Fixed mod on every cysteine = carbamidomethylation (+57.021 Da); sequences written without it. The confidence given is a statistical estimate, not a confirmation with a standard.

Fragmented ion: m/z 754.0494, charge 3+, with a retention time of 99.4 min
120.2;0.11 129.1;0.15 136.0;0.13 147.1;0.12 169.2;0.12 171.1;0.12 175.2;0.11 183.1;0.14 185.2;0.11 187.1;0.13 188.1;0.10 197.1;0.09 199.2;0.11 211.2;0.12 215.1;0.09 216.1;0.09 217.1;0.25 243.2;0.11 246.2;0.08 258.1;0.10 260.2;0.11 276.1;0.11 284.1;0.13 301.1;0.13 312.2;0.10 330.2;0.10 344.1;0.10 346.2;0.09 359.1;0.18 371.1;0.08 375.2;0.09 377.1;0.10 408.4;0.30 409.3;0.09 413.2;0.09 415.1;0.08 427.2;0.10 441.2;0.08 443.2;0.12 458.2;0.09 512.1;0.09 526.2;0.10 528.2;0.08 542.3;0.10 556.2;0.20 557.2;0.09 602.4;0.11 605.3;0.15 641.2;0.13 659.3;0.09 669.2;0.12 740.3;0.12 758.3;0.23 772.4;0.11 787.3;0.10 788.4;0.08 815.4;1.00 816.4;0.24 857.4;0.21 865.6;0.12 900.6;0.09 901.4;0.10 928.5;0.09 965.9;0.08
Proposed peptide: N[Deamidated]SVIDEVVVCDTIPLTDEIK
Estimated confidence: 0.95
Molecular formula: C97H162N22O37S; Intensity explained: 34%; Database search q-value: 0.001; Precursor neutral mass: 2259.126 Da
What each peak is:
147.1 y1
260.2 y2
371.1 y3-H2O
408.4 y7 2+
415.1 b4
512.1 b5-H2O
605.3 y5
641.2 b6-H2O
659.3 b6
740.3 b7-H2O
758.3 b7
815.4 y7
816.4 y7 iso1
928.5 y8

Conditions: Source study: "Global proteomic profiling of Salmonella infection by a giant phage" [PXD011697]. Sample source (organism): Salmonella phage SPN3US. Recorded for this sample: material: cells; medium: M9CA medium with glucose. Cleavage enzyme: trypsin. Mass spectrometer used: Orbitrap Fusion Lumos. Low-resolution MS/MS; allow 0.5 m/z on fragment masses.